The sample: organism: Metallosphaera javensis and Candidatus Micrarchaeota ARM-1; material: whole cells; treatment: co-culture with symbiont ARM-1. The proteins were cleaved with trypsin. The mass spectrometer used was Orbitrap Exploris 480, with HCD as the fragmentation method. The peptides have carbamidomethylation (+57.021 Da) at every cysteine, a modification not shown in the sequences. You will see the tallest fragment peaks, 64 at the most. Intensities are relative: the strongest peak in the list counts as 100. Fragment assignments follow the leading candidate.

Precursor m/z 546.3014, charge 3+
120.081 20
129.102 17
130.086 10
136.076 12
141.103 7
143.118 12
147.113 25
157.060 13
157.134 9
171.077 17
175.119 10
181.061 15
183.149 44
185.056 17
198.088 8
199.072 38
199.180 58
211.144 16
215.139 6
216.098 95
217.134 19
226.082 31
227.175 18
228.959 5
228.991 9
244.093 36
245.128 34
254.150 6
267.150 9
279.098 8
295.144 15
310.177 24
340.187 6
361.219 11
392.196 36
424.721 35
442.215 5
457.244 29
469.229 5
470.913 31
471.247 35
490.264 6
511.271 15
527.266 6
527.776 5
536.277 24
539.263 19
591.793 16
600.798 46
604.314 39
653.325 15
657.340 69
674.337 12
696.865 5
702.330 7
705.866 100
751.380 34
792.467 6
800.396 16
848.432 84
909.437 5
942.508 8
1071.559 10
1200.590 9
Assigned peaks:
175.119 → y1
361.219 → y3
490.264 → y4
653.325 → y5
800.396 → y6
942.508 → y7
536.277 → y8^2
1200.590 → y9
600.798 → y9^2
657.340 → y10^2
705.866 → y11^2
470.913 → y11^3
227.175 → b2
245.128 → y2-NH3
527.266 → y8-H2O^2
591.793 → y9-H2O^2
696.865 → y11-H2O^2
199.180 → a2
340.187 → internal PLE
469.229 → internal PLEE
120.081 → immonium F
136.076 → immonium Y
471.247 → y11^3+i
Putative peptide: LLPLEEK(+14.02)FYEVSR
Probability: 0.85
Not ruled out: -
Chemical formula: C77H121N17O22; Intensity explained: 40%; Bond coverage: 10 of 12; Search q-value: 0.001; Observed mass: 1635.882 Da